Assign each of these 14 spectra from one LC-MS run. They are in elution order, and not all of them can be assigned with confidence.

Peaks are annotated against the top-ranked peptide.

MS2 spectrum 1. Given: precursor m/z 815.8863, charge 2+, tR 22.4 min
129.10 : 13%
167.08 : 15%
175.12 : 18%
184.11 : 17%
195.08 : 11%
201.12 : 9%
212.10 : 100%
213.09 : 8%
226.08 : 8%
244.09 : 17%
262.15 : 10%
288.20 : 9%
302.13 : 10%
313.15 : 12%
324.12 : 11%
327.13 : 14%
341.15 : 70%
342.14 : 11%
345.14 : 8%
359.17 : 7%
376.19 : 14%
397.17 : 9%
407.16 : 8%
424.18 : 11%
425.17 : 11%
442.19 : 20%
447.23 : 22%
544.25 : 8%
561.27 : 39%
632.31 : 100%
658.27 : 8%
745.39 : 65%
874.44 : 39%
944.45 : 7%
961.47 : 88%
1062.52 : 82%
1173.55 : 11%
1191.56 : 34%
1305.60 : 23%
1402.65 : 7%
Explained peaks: 175.12: y1 +R, 262.15: y2 +S, 376.19: y3 +N, 447.23: y4 +A, 561.27: y5 +N, 632.31: y6 +A, 745.39: y7 +I, 874.44: y8 +E, 961.47: y9 +S, 1062.52: y10 +T, 1191.56: y11 +E, 1305.60: y12 +N, 1402.65: y13 +P, 359.17: y3-NH3, 544.25: y5-NH3, 1173.55: y11-H2O, 201.12: a2, 184.11: int(PN-CO), 212.10: int(PN), 213.09: int(DP), 226.08: int(NE-H2O), 244.09: int(NE), 327.13: int(DPN), 341.15: int(PNE), 345.14: int(NET), 442.19: int(PNET), 658.27: int(PNETSE)
Rank 1: LDPNETSEIANANSR - almost certain, 99%
Theoretical neutral mass: 1629.7594 Da
Error: -0.9 ppm
Backbone bonds with an ion: 13 of 14

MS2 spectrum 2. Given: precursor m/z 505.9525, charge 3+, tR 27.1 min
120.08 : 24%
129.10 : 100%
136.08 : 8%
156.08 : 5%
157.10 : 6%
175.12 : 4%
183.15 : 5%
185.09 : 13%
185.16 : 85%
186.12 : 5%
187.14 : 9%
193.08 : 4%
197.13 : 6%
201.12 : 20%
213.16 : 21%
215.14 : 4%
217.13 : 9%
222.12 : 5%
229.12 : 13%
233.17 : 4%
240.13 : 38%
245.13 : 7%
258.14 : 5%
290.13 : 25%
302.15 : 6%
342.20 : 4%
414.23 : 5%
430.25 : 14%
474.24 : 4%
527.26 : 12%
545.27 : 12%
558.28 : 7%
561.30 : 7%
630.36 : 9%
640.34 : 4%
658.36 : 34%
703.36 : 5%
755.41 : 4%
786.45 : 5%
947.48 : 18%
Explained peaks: 193.08: y2 +SS, 290.13: y3 +P, 703.36: y7, 947.48: y9 +PF, 474.24: y9++, 213.16: b2 +VI, 185.16: a2, 302.15: int(PFG), 342.20: int(IVE), 414.23: int(GKDL), 430.25: int(KPFG), 545.27: int(PFGKD), 658.36: int(PFGKDL), 120.08: immonium F
Rank 1: VIVEKPFGKDLPSS - more likely than not, 80%

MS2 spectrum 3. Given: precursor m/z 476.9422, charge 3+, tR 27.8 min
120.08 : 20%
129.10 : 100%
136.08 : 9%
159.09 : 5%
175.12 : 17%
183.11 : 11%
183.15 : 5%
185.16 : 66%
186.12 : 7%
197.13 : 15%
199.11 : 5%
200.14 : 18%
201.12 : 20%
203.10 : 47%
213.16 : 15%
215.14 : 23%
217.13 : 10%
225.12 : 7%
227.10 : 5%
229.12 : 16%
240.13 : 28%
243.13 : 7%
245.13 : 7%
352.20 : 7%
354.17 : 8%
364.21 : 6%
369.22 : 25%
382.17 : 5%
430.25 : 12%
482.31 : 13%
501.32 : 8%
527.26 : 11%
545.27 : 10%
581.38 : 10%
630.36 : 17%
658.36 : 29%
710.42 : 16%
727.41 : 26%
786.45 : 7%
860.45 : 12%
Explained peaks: 203.10: y2 +PS, 860.45: y8, 213.16: b2 +VI, 185.16: a2, 430.25: int(KPFG), 545.27: int(PFGKD), 658.36: int(PFGKDL), 120.08: immonium F
Rank 1: VIVEKPFGKDLPS - about even, 55%

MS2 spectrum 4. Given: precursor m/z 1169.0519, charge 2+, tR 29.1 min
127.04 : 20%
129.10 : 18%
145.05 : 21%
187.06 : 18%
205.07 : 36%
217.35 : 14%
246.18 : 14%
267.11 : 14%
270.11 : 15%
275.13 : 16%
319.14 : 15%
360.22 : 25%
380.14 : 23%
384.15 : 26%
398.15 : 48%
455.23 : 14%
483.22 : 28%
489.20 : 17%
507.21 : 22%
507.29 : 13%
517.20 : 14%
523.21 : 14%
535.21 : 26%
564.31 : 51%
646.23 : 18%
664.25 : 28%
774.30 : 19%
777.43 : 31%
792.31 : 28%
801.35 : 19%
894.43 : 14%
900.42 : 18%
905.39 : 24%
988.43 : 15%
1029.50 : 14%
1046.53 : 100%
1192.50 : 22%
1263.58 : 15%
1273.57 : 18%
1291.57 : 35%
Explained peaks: 246.18: y2 +VK, 360.22: y3 +N, 507.29: y4 +F, 564.31: y5 +G, 777.43: y7 +NV, 1046.53: y10 +PGD, 398.15: b3 +EMH, 535.21: b4 +H, 664.25: b5 +E, 792.31: b6 +Q, 905.39: b7 +L, 1192.50: b10 +TEG, 1291.57: b11 +V, 129.10: y1-H2O, 1029.50: y10-NH3, 380.14: b3-H2O, 517.20: b4-H2O, 646.23: b5-H2O, 774.30: b6-H2O, 988.43: b8-H2O, 1273.57: b11-H2O, 507.21: a4, 1263.58: a11, 267.11: int(HE), 270.11: int(PGD), 275.13: int(HH), 319.14: int(GFN), 384.15: int(PGDN), 483.22: int(PGDNV)
Rank 1: EMHHEQLTEGVPGDNVGFNVK - almost certain, 99%
Theoretical neutral mass: 2336.0855 Da
Error: +1.6 ppm
Backbone bonds with an ion: 12 of 20

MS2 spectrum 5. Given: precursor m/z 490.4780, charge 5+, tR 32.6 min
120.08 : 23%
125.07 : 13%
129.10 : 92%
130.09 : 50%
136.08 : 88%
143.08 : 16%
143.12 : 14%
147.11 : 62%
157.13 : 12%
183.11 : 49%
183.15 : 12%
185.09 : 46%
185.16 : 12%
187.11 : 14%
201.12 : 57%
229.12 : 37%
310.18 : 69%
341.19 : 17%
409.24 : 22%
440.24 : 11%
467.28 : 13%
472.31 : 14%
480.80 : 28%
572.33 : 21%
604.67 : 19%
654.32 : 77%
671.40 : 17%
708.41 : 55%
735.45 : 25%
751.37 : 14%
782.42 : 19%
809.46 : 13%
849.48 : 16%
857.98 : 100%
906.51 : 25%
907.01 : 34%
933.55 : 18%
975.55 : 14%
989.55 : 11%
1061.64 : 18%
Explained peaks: 147.11: y1 +K, 310.18: y2 +Y, 409.24: y3 +V, 975.55: y8, 671.40: y11++ +PLR, 735.45: y12++ +K, 708.41: y18+++, 229.12: b2 +ID, 129.10: y1-H2O, 130.09: y1-NH3, 201.12: a2, 341.19: int(PSR), 654.32: int(PSRPTD), 136.08: immonium Y
Rank 1: IDPPSRPTDKPLRLPLQDVYK - highly likely, 90%
Theoretical neutral mass: 2447.3536 Da
Error: -0.0 ppm
Backbone bonds with an ion: 8 of 20

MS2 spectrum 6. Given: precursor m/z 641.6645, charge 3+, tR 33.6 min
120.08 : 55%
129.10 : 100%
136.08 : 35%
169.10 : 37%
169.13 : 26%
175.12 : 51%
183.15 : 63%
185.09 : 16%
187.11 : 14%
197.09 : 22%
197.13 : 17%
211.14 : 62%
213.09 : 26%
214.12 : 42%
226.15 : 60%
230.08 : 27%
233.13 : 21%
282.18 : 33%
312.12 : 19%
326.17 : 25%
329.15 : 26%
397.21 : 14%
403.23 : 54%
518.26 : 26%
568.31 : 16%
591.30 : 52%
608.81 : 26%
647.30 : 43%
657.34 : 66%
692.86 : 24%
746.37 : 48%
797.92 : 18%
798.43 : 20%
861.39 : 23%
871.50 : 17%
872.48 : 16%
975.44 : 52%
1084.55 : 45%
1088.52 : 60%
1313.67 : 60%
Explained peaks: 175.12: y1 +R, 403.23: y3 +VE, 518.26: y4 +D, 647.30: y5 +E, 746.37: y6 +V, 861.39: y7 +D, 975.44: y8 +N, 1088.52: y9 +L, 608.81: y10++ +K, 1313.67: y11 +P, 657.34: y11++, 692.86: y12++ +A, 797.92: y14++ +PL, 214.12: b2 +VN, 329.15: b3 +D, 197.09: b2-NH3, 312.12: b3-NH3, 169.10: int(AP), 183.15: int(PL-CO), 185.09: int(DP-CO), 211.14: int(PL), 213.09: int(DP), 226.15: int(PK), 230.08: int(ND), 282.18: int(PLA), 326.17: int(DPL), 397.21: int(DPLA), 568.31: int(PKLND), 798.43: y14++ isotope
Rank 1: VNDPLAPKLNDVEDVER - almost certain, 99%
Theoretical neutral mass: 1921.9745 Da
Error: -1.5 ppm
Backbone bonds with an ion: 13 of 16
Protein: Inorganic pyrophosphatase (AA0117_g6906, A0A177DNM8)

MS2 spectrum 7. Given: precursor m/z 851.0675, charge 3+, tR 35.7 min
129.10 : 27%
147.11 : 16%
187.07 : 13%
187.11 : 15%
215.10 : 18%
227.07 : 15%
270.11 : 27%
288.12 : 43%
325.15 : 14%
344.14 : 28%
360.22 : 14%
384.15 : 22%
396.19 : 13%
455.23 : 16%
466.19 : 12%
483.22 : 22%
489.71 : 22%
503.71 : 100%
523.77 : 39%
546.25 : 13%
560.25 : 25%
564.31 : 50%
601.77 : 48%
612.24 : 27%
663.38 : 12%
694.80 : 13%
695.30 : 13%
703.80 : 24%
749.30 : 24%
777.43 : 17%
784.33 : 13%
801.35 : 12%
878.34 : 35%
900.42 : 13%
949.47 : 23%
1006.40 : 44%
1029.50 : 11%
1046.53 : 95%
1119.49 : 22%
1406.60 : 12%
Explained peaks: 147.11: y1 +K, 360.22: y3 +NV, 564.31: y5 +GF, 663.38: y6 +V, 777.43: y7 +N, 949.47: y9 +GD, 1046.53: y10 +P, 523.77: y10++, 215.10: b2 +(fo)-SV, 344.14: b3 +E, 612.24: b5 +MH, 749.30: b6 +H, 878.34: b7 +E, 1006.40: b8 +Q, 503.71: b8++, 1119.49: b9 +L, 560.25: b9++, 1406.60: b12 +TEG, 703.80: b12++, 129.10: y1-H2O, 1029.50: y10-NH3, 601.77: b10-H2O++, 694.80: b12-H2O++, 187.11: a2, 187.07: int(EG), 270.11: int(PGD), 288.12: int(TEG), 384.15: int(PGDN), 483.22: int(PGDNV), 695.30: b12-H2O++ isotope
Rank 1: (fo)-SVEMHHEQLTEGVPGDNVGFNVK - highly likely, 90%
Theoretical neutral mass: 2550.1809 Da
Error: -0.1 ppm
Backbone bonds with an ion: 15 of 22

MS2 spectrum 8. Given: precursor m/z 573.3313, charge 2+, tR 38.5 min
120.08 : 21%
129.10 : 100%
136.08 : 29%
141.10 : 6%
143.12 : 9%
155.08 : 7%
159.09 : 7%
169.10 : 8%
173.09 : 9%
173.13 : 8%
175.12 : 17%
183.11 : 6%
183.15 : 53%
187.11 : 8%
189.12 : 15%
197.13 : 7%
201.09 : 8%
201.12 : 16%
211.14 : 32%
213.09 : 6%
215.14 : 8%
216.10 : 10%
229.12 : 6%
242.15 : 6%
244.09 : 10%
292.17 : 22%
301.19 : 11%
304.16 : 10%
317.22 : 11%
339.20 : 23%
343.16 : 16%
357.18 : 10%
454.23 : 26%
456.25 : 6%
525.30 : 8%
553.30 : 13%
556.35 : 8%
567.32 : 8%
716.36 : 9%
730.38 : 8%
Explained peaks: 189.12: y2 +IG, 317.22: y3 +K, 211.14: b2 +LP, 567.32: b5 +LQD, 183.15: a2, 339.20: int(PLQ), 343.16: int(QDV), 357.18: int(LQD), 454.23: int(PLQD), 456.25: int(LQDV), 553.30: int(PLQDV), 716.36: int(PLQDVY), 136.08: immonium Y
Rank 1: LPLQDVYKIG - more likely than not, 65%

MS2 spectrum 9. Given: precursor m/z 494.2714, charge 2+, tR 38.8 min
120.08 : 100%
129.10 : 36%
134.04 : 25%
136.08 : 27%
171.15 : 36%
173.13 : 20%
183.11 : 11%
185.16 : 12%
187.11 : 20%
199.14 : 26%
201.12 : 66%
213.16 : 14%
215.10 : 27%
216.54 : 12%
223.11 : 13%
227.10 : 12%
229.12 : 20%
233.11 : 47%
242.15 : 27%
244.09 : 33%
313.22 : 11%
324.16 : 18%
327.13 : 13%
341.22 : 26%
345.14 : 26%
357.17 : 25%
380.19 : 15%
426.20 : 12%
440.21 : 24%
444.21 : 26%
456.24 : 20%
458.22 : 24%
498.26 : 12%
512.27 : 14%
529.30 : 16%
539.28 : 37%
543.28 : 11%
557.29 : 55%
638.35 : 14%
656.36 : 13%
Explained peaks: 134.04: y1 +D, 233.11: y2 +V, 201.12: b2 +VT, 444.21: b5 +DGA, 557.29: b6 +L, 656.36: b7 +V, 215.10: y2-H2O, 183.11: b2-H2O, 426.20: b5-H2O, 539.28: b6-H2O, 638.35: b7-H2O, 173.13: a2, 529.30: a6, 242.15: int(GAL), 244.09: int(DGA), 341.22: int(GALV), 345.14: int(TDGA), 357.17: int(DGAL)
Rank 1: VTDGALVVVD - almost certain, 99%
Theoretical neutral mass: 986.5284 Da
Error: -0.2 ppm
Backbone bonds with an ion: 6 of 9

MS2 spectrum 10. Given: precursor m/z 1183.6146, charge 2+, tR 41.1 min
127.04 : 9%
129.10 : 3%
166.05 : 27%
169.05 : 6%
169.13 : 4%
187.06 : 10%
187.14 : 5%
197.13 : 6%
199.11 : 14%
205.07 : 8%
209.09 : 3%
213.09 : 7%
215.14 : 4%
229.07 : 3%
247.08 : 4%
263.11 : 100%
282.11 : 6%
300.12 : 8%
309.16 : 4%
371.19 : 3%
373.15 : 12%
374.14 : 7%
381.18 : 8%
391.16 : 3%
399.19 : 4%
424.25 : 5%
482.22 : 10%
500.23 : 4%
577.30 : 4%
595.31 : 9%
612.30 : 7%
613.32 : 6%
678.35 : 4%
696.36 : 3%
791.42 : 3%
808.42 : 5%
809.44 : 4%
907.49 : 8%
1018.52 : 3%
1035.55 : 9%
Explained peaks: 166.05: y1 +M(ox), 263.11: y2 +P, 391.16: y3 +Q, 215.14: b2 +TL, 613.32: b6, 199.11: y2-CH4SO, 373.15: y3-H2O, 374.14: y3-NH3, 197.13: b2-H2O, 595.31: b6-H2O, 696.36: b7-H2O, 809.44: b8-H2O, 187.14: a2, 213.09: int(PD), 282.11: int(PDS-H2O), 300.12: int(PDS), 399.19: int(PDSV), 424.25: int(QPVV), 500.23: int(PDSVT), 612.30: int(PKEEQ)
Rank 1: TLPDSVTIIEPKEEQPVVQPM(ox) - more likely than not, 75%

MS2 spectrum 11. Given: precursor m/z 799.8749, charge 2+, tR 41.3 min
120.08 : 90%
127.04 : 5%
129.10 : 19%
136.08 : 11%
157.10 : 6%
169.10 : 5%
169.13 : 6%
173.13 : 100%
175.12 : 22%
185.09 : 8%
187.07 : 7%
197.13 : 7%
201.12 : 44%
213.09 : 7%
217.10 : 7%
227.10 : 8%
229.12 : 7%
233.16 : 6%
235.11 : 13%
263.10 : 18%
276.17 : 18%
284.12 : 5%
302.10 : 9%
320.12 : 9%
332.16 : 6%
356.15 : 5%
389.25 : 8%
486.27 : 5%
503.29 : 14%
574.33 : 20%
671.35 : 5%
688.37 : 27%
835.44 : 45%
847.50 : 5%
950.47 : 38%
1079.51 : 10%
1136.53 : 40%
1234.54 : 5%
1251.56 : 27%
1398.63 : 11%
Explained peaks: 175.12: y1 +R, 276.17: y2 +T, 389.25: y3 +I, 503.29: y4 +N, 574.33: y5 +A, 688.37: y6 +N, 835.44: y7 +F, 950.47: y8 +D, 1079.51: y9 +E, 1136.53: y10 +G, 1251.56: y11 +D, 1398.63: y12 +F, 201.12: b2 +SL, 486.27: y4-NH3, 671.35: y6-NH3, 1234.54: y11-NH3, 173.13: a2, 187.07: int(GE), 235.11: int(FD-CO), 263.10: int(FD), 302.10: int(DGE), 320.12: int(FDG), 120.08: immonium F
Rank 1: SLFDGEDFNANITR - almost certain, 99%
Theoretical neutral mass: 1597.7372 Da
Error: -1.3 ppm
Backbone bonds with an ion: 12 of 13
Protein: non-chaperonin molecular chaperone ATPase (AA0117_g8627, A0A177DPM7)

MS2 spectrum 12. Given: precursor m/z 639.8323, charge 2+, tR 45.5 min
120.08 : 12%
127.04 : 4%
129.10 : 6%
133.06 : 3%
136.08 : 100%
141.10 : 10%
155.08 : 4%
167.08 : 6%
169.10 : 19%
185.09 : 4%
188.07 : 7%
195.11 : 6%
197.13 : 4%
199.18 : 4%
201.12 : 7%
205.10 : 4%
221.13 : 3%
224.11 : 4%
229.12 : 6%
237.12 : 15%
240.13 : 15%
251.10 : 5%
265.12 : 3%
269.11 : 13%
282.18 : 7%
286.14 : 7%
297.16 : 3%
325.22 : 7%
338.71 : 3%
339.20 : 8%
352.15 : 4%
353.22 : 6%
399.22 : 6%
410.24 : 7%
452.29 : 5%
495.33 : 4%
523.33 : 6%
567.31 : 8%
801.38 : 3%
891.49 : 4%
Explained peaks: 269.11: y2 +YS, 169.10: b2 +AP, 240.13: b3 +A, 353.22: b4 +I, 410.24: b5 +G, 523.33: b6 +I, 251.10: y2-H2O, 352.15: y3-H2O, 891.49: b10-H2O, 141.10: a2, 325.22: a4, 495.33: a6, 201.12: int(ID-CO), 229.12: int(ID), 237.12: int(TY-CO), 265.12: int(TY), 282.18: int(PAI), 286.14: int(GID), 339.20: int(PAIG), 399.22: int(IGID), 567.31: int(PAIGID), 136.08: immonium Y
Rank 1: APAIGIDLGTTYS - almost certain, 99%
Theoretical neutral mass: 1277.6503 Da
Error: -0.2 ppm
Backbone bonds with an ion: 6 of 12

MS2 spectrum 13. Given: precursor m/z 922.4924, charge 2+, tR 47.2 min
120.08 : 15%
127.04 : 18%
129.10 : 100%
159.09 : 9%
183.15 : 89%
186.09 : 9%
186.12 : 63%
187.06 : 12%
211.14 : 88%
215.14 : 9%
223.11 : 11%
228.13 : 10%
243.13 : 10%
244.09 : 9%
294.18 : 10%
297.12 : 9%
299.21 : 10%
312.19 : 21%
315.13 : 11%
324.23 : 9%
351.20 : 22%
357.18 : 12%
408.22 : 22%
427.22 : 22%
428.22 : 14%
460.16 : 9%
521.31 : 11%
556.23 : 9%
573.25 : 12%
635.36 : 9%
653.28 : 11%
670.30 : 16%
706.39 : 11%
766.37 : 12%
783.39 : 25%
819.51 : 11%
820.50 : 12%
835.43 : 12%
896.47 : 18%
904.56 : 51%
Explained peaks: 223.11: y2 +FG, 351.20: y3 +K, 408.22: y4 +G, 521.31: y5 +L, 706.39: y7 +AN, 835.43: y8 +E, 211.14: b2 +LP, 324.23: b3 +I, 783.39: b7, 896.47: b8 +L, 766.37: b7-NH3, 183.15: a2, 186.09: int(AN), 186.12: int(GK), 215.14: int(IT), 228.13: int(NL), 243.13: int(EL), 244.09: int(NE), 294.18: int(PIT-H2O), 297.12: int(EAN-H2O), 299.21: int(LGK), 312.19: int(PIT), 315.13: int(EAN), 357.18: int(NEL), 427.22: int(PITD), 428.22: int(IEAN), 460.16: int(TDNE), 670.30: int(PITDNE), 120.08: immonium F
Rank 1: LPITDNELIEANLGKFG - almost certain, 99%
Theoretical neutral mass: 1842.9727 Da
Error: -1.3 ppm
Backbone bonds with an ion: 10 of 16
Protein: 60S ribosomal protein (AA0117_g6745, A0A177D905)

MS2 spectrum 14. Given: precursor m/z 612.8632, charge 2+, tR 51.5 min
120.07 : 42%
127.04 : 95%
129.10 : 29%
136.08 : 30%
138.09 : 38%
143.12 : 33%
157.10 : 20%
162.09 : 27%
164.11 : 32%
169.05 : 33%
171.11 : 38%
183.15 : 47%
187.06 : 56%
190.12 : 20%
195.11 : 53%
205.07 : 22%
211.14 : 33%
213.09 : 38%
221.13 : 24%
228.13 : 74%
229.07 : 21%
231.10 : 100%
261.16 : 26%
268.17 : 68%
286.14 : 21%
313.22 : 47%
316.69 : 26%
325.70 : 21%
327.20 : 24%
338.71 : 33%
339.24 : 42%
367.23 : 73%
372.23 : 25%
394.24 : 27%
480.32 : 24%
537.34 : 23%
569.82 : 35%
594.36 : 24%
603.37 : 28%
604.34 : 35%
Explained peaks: 120.07: y1 +T, 171.11: b2 +LG, 228.13: b3 +G, 231.10: y2-H2O, 143.12: a2, 604.34: p-NH3++, 268.17: int(GIP), 286.14: int(GVE), 327.20: int(GVIG), 367.23: int(PIGV), 480.32: int(PIGVI), 537.34: int(PIGVIG)
Rank 1: LGGIPIGVIGVET - less likely, 25%

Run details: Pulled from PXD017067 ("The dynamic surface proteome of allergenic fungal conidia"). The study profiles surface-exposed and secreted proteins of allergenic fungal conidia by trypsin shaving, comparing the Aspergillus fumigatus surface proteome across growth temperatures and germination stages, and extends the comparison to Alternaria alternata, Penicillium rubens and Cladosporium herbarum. The sample: organism: Alternaria alternata; material: resting conidia. The digesting enzyme was trypsin. Source instrument: Q Exactive.